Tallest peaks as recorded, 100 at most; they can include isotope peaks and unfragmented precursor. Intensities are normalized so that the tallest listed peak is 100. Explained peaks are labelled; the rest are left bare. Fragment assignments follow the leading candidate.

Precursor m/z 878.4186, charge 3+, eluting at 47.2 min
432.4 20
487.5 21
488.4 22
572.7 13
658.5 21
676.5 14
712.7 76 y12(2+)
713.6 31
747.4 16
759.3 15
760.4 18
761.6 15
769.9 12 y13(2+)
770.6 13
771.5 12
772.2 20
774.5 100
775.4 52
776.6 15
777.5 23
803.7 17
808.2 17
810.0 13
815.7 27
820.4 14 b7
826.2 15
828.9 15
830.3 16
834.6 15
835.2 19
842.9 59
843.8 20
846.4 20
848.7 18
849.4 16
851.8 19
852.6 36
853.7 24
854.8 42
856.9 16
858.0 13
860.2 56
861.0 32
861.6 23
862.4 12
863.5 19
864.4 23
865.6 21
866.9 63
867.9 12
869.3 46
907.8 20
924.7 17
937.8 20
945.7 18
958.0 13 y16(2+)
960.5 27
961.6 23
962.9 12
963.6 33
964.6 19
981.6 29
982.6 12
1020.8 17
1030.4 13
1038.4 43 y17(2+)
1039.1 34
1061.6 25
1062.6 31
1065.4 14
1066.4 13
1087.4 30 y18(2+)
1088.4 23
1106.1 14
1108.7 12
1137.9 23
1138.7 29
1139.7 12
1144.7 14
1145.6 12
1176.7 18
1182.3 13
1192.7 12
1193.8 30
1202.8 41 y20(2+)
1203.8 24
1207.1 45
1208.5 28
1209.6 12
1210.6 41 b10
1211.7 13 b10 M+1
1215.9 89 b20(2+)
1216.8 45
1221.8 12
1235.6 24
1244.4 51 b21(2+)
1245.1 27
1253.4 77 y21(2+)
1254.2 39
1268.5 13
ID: KTETVC[+57.0215]TFQDGALVQH[+57.0215]QQWDGK
Certainty: 60%
Other candidates: KTETVC[+57.0215]TFQDGALVQHQQWD[+57.0215]GK - 10%
Too few site-determining ions to place the modification firmly.
Observed mass: 2632.234 Da

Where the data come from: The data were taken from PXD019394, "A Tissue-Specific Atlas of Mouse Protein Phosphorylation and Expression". The sample under study is from Mus musculus. Sample conditions: run type: fraction series; material: brain; extract: whole proteome, in-gel tryptic digest; fraction: 12. Digestion protease: trypsin. How were the spectra acquired? On LTQ Orbitrap, using CID. Fragment tolerance: 0.5 m/z.